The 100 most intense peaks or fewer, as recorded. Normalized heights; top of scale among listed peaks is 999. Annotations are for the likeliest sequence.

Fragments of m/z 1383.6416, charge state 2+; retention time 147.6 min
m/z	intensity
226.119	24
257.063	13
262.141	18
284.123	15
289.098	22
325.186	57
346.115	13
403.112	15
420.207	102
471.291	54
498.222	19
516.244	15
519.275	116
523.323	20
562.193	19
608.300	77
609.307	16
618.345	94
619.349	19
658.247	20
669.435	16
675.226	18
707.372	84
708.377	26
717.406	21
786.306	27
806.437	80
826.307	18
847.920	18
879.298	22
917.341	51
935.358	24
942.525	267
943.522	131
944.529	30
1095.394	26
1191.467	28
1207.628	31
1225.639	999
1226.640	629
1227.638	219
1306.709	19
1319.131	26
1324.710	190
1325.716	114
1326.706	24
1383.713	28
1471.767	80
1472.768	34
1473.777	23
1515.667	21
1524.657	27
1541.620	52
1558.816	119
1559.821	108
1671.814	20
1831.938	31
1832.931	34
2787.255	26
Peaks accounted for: 226.119 (internal PQ), 262.141 (y2), 284.123 (internal PGE), 289.098 (internal C[+57.0215]Q), 325.186 (internal PQV), 346.115 (internal GC[+57.0215]Q), 420.207 (y4), 498.222 (b5-H2O), 519.275 (y5), 523.323 (internal PQVVV), 608.300 (internal PGEPQV), 609.307 (internal PGEPQV M+1), 618.345 (y6), 619.349 (y6 M+1), 658.247 (b6-H2O), 717.406 (y7), 786.306 (b7-H2O), 917.341 (b8-H2O), 935.358 (b8), 942.525 (y9), 943.522 (y9 M+1), 944.529 (y9 M+2), 1095.394 (b9), 1191.467 (b10-NH3), 1207.628 (y12-H2O), 1225.639 (y12), 1226.640 (y12 M+1), 1227.638 (y12 M+2), 1306.709 (y13-H2O), 1319.131 (y24++), 1324.710 (y13), 1325.716 (y13 M+1), 1471.767 (y14), 1472.768 (y14 M+1), 1473.777 (y14 M+2), 1541.620 (b13), 1558.816 (y15), 1559.821 (y15 M+1), 1831.938 (y17), 1832.931 (y17 M+1)
First choice: EISEGC[+57.0215]QMC[+57.0215]LSFVPGEPQVVVGTDK
Confidence in the match: confident
Calculated mass: 2765.2710 Da; Matched intensity: 88%; Bonds covered: 13 of 24; Measured neutral mass: 2765.269 Da

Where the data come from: The sample was sourced from Homo sapiens. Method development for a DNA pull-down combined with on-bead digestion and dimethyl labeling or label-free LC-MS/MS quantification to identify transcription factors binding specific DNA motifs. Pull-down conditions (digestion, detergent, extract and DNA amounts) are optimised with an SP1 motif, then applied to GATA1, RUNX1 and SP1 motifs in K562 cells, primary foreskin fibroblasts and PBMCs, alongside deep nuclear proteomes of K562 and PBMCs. Experimental condition: strain: K562; treatment: none (nuclear proteome); extract: nuclear extract, FASP digest; method: label-free, SAX fractionation; fraction: SAX pH 3. Enzymatic digestion was performed using trypsin. Peptides were fragmented with HCD.